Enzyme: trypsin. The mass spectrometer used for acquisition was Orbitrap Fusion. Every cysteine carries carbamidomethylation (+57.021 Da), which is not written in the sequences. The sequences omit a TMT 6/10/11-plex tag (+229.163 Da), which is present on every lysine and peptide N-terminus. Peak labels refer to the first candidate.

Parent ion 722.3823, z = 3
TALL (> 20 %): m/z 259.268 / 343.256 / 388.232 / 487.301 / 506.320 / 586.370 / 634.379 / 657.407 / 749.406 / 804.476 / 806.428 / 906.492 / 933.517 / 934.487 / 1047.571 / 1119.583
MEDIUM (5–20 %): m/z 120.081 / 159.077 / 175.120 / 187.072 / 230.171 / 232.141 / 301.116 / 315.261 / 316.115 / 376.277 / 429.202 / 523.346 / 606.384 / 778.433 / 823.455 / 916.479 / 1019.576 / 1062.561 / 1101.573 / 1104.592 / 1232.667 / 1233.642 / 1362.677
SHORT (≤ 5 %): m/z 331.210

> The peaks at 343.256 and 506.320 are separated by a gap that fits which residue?
The gap amounts to 163.064; the matching residue is tyrosine (Y) at residue mass 163.063.

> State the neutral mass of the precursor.
From (m/z − 1.00728) × 3 we get 2164.125 Da.

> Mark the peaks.
1119.583 [y11], 634.379 [b3], 804.476 [y8], 657.407 [y7], 506.320 [b2], 487.301 [y5], 388.232 [y4], 586.370 [y6], 343.256 [b1], 120.081 [Imm-F], 230.171 [intact tag], 1062.561 [y10], 187.072 [internal-GE], 175.120 [y1], 429.202 [internal-IGEE], 232.141 [y2], 316.115 [internal-GEE], 606.384 [a3], 916.479 [b6-NH3], 315.261 [a1], 1101.573 [y11-H2O], 159.077 [internal-GE-CO], 331.210 [y3]

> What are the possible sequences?
LYQNGQIGEEFAVVGVGR
Confidence: probable, 90%
Not ruled out: none in contention